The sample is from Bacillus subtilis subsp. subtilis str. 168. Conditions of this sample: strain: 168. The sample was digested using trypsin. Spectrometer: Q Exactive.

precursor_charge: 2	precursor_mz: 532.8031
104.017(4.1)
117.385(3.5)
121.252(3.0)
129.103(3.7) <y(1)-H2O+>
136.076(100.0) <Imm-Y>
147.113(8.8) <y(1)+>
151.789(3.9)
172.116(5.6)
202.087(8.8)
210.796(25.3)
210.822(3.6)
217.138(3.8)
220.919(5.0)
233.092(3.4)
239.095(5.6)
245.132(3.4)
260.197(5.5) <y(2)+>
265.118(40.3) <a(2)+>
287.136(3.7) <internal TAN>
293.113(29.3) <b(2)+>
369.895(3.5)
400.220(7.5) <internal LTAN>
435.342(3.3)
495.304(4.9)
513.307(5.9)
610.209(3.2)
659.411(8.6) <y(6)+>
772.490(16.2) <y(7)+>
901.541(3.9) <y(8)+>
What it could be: {"YELTANIIK": "99%"}
Chemical formula: C49H81N11O15
Theoretical neutral mass: 1063.5914 Da
Precursor error: +0.3 ppm
Bonds covered: 5 of 8
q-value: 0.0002
Protein match: Amidase enhancer (lytB, Q02113)
Measured neutral mass: 1063.592 Da
Order taken from the database: T4-I7